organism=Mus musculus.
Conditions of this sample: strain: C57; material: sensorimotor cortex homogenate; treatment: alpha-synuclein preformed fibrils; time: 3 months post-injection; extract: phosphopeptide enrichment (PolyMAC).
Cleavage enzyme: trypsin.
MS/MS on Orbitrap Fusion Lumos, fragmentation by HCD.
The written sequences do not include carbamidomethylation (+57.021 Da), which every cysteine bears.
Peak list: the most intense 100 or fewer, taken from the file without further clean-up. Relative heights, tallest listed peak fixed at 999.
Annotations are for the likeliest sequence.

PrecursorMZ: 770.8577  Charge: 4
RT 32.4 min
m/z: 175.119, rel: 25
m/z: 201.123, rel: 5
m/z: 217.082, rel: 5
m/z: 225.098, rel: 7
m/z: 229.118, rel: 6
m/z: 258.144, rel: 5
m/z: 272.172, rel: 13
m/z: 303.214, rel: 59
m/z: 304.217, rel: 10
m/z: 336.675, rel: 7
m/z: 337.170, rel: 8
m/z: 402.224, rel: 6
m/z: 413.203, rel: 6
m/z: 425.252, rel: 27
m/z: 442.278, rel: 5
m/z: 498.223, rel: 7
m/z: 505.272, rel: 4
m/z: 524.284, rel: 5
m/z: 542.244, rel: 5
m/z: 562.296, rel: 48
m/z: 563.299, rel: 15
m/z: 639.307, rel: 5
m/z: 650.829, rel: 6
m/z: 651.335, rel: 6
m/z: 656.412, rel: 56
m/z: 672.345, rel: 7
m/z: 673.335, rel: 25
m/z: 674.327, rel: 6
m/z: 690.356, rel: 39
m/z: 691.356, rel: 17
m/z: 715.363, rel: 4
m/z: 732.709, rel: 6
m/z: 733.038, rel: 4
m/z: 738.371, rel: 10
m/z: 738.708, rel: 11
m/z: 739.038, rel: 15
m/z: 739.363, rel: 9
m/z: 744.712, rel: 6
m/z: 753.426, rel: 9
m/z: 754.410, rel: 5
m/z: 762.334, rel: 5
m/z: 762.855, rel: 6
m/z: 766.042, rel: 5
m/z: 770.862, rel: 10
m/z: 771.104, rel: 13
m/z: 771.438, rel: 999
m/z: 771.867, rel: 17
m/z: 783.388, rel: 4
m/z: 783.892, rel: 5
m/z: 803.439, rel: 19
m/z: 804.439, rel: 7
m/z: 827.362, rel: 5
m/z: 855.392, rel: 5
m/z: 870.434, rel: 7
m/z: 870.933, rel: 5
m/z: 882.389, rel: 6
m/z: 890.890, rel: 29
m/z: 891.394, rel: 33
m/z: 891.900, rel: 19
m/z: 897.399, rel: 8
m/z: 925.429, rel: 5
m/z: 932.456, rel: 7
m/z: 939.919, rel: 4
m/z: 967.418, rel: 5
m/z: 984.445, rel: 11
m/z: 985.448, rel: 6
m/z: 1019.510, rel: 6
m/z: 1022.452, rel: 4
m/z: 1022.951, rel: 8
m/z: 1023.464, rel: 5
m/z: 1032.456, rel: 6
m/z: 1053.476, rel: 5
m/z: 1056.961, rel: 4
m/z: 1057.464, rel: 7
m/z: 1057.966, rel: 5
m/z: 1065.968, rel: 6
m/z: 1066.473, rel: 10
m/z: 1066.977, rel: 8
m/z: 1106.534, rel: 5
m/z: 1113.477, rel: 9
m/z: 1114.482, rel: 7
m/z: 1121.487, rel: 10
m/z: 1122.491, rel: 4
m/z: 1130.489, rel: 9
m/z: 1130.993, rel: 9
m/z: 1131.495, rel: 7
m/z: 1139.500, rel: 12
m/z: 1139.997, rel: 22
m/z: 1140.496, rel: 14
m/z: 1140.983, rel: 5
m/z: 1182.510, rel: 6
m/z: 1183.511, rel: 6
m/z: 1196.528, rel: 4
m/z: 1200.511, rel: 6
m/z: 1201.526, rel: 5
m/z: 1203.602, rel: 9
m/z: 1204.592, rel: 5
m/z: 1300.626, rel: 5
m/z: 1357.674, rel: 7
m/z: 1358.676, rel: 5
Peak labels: y(1) = 175.119; a(2) = 201.123; int DT = 217.082; int SH = 225.098; b(2) = 229.118; y(2) = 303.214; y(2) isotope = 304.217; y(6)-H2O++ = 336.675; y(6)-NH3++ = 337.170; y(7)++ = 402.224; int PPSSE = 498.223; y(4) = 505.272; y(5) = 562.296; y(5) isotope = 563.299; b(6) = 639.307; y(12)++ = 650.829; y(12)++ isotope = 651.335; y(6)-H2O = 672.345; y(6)-NH3 = 673.335; y(6) = 690.356; y(6) isotope = 691.356; p++++ = 770.862; y(15)++ = 783.388; y(15)++ isotope = 783.892; y(7) = 803.439; y(7) isotope = 804.439; b(8) = 855.392; b(17)++ = 890.890; b(17)++ isotope = 891.394; b(17)++ 2nd isotope = 891.900; y(18)-NH3++ = 932.456; b(9) = 984.445; b(9) isotope = 985.448; y(9) = 1019.510; b(20)-H2O++ = 1022.452; b(20)-H2O++ isotope = 1022.951; b(21)-H2O++ = 1065.968; b(21)-H2O++ isotope = 1066.473; b(21)-H2O++ 2nd isotope = 1066.977; y(10) = 1106.534; b(10) = 1113.477; b(10) isotope = 1114.482; b(22)-H2O++ = 1130.489; b(22)-H2O++ isotope = 1130.993; b(22)-H2O++ 2nd isotope = 1131.495; b(22)++ = 1139.500; b(22)++ isotope = 1139.997; b(22)++ 2nd isotope = 1140.496; b(11)-H2O = 1182.510; b(11)-H2O isotope = 1183.511; b(11) = 1200.511; y(11) = 1203.602; y(12) = 1300.626; y(13) = 1357.674; y(13) isotope = 1358.676
Proposed sequence: LDVSHSDTEESVTDHAGPPSSELQGSDKR
ID confidence: confident
Other contenders: none close
Theoretical neutral mass: 3079.3966 Da
Intensity explained: 32%
Bonds covered: 18 of 28
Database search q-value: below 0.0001
Protein: 480-kDa ankyrinG (Ank3, W6PPR4)
Position in protein: 2463-2491
Taxon: Mus musculus